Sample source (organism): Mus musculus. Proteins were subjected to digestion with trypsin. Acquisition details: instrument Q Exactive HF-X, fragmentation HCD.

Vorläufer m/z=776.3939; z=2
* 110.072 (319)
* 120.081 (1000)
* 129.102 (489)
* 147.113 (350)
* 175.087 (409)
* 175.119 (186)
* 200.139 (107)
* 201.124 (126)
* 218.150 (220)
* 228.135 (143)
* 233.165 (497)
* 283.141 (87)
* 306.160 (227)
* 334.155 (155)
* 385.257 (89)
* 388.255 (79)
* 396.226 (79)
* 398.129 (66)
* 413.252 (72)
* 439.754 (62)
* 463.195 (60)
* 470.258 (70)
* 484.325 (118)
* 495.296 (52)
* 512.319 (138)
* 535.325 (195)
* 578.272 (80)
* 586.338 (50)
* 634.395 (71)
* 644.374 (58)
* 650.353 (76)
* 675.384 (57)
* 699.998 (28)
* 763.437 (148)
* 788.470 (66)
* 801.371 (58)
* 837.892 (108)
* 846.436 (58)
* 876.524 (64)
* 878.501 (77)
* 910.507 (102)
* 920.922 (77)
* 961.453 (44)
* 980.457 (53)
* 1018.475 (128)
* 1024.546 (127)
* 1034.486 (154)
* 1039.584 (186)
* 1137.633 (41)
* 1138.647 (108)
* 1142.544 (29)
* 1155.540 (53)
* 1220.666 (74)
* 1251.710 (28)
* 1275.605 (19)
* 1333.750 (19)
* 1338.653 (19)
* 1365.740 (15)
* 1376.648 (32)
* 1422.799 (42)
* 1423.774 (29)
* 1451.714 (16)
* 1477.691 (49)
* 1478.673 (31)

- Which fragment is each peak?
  [(147.113, "y1"), (634.395, "y5"), (763.437, "y6"), (910.507, "y7"), (1024.546, "y8"), (1137.633, "y9"), (129.102, "y1-H2O"), (398.129, "b5-NH3"), (120.081, "Imm-F")]

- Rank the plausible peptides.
  ADGGNLNFEFQIVK
Confidence: 99%
Likely interfering peptide: KGNLVYIIDFGLAK (2+), giving y2 218.150, y4 388.255, b4 413.252, b5 512.319, y5 535.325, y6 650.353, b6 675.384, b7 788.470, y8 876.524, y9 1039.584, y10 1138.647, b11 1220.666, b12 1333.750, y13 1422.799